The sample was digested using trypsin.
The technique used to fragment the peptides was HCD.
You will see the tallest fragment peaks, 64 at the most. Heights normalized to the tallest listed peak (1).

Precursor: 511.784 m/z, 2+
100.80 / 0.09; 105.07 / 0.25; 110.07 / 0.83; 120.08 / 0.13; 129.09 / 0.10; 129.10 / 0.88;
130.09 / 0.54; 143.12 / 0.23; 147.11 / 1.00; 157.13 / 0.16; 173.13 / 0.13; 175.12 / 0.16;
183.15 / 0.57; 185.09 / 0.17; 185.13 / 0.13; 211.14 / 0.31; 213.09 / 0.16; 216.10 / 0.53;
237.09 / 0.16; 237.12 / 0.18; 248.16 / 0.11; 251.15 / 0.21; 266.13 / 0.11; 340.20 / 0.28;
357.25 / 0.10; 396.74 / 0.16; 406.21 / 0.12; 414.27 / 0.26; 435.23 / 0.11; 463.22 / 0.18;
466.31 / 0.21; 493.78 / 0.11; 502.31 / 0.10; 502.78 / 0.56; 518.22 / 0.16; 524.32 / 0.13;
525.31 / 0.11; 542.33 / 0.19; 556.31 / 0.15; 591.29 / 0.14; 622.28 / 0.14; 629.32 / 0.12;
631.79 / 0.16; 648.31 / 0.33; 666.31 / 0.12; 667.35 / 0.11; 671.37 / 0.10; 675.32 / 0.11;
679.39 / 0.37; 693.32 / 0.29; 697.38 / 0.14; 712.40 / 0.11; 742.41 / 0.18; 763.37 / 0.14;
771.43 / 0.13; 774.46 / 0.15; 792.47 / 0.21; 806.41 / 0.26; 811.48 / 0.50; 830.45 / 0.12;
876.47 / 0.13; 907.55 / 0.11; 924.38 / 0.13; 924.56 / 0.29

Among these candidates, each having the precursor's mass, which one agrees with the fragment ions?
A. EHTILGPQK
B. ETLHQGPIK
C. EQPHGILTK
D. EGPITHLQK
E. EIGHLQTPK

B, which is ETLHQGPIK.

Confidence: 0.99
Ion assignments:
147.11: y1+
129.10: y1-H2O+
110.07: Imm-H
502.78: p-H2O++
130.09: y1-NH3+
679.39: y6+
648.31: b6-H2O+
340.20: y6++
414.27: y4+
792.47: y7+
542.33: y5+
463.22: b4-H2O+
396.74: y7++
213.09: b2-H2O+
763.37: b7+
591.29: b5-H2O+
876.47: b8+
666.31: b6+
525.31: y5-NH3+
357.25: y3+